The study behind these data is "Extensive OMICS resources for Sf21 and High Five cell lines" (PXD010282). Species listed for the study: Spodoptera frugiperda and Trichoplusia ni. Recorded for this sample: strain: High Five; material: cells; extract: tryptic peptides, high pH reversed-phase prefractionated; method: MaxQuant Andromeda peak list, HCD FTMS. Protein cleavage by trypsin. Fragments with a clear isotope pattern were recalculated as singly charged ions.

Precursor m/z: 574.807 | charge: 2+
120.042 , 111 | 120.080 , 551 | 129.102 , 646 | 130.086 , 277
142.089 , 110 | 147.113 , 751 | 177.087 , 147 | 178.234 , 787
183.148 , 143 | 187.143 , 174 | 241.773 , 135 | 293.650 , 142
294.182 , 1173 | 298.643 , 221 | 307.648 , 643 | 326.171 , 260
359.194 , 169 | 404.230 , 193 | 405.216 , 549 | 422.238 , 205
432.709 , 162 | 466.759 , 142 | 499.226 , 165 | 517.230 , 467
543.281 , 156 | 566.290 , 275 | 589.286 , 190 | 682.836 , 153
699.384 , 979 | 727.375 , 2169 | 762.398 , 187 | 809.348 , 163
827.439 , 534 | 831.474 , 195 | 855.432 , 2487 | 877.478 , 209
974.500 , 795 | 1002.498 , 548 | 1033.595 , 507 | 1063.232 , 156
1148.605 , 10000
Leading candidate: DRASSPIQFK
Estimated probability: 99%
Mods: none
Calculated monoisotopic mass: 1147.5986 Da
Observed mass: 1147.599 Da
Peaks accounted for: 1148.605 -> parent; 855.432 -> b8; 727.375 -> b7; 294.182 -> y2; 974.500 -> a9; 147.113 -> y1; 129.102 -> y1-H2O; 307.648 -> b6 2+; 120.080 -> F immonium; 405.216 -> y3-NH3; 1002.498 -> b9; 827.439 -> a8; 517.230 -> b5; 130.086 -> y1-NH3; 566.290 -> parent-NH3 2+; 298.643 -> b6-H2O 2+; 877.478 -> y8; 422.238 -> y3; 404.230 -> y3-H2O; 499.226 -> b5-H2O